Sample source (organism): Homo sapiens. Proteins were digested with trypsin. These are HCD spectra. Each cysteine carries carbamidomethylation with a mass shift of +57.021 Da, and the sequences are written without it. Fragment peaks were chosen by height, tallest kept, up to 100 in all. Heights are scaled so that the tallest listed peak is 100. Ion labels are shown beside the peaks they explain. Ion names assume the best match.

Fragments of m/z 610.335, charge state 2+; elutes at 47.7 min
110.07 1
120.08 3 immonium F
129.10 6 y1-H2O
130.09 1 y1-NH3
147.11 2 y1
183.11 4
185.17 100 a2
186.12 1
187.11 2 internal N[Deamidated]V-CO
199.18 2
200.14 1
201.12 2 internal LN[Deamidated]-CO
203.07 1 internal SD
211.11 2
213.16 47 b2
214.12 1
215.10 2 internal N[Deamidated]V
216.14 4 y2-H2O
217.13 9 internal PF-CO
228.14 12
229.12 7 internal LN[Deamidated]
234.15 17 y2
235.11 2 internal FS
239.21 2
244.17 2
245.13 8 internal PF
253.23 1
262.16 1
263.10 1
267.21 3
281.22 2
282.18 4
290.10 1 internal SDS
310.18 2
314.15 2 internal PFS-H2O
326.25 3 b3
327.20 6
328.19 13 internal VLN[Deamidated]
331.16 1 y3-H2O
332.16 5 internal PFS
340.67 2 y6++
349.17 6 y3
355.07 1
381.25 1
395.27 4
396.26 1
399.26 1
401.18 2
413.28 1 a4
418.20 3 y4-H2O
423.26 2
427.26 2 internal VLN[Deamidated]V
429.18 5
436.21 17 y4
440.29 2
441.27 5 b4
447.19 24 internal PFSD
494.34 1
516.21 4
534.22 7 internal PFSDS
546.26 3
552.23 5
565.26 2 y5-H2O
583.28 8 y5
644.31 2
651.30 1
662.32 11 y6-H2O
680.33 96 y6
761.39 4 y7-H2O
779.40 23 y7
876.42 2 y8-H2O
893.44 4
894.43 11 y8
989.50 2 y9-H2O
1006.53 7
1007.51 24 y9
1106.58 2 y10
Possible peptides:
* LVLN[Deamidated]VPFSDSK 99%
PTMs: deamidation on N4
Formula: C56H90N12O18
Matched intensity: 84%
Bond coverage: 10 of 10
Protein: Protein-arginine deiminase type-1 (PADI1, Q9ULC6)
Precursor neutral mass: 1218.655 Da